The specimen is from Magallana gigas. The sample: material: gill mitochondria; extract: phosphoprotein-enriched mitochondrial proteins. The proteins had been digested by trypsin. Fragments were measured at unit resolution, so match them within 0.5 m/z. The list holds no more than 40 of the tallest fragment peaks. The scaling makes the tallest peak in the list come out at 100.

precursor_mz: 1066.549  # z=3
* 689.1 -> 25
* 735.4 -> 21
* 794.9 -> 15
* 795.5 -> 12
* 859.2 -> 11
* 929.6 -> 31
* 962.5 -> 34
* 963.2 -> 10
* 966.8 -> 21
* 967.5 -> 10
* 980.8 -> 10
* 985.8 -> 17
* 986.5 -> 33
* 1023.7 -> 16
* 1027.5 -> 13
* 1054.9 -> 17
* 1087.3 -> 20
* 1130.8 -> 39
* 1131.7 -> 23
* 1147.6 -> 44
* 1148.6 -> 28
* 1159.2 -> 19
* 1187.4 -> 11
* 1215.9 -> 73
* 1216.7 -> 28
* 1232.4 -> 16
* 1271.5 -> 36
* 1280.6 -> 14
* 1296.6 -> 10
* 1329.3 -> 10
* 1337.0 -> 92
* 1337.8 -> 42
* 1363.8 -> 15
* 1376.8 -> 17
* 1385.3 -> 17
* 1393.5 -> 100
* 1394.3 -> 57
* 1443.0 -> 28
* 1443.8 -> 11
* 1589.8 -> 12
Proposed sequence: ELAVLNQGLSGALTNKPDTKPTVDFDYYK - confident
Modified residues: none
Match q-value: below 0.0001
Residues whose order the peaks leave open: E1-A3, N6-Q7, G11-L13, T14-N15, P17-D18, T19-K20, P21-D24, F25-K29
Matched peaks:
- y25++, 1393.5
- y24++, 1337.0
- y22++, 1215.9
- y9, 1147.6
- y20++, 1130.8
- y26+++ or b19++, 962.5
- y25+++, 929.6
- y26++, 1443.0
- y9 isotope, 1148.6
- y11++, 689.1
- y16++, 966.8
- y5, 735.4
- y19++, 1087.3
- y11, 1376.8
- b24++, 1232.4
- y13++, 794.9
- y14++, 859.2
- y21++, 1187.4
- b25-H2O++, 1296.6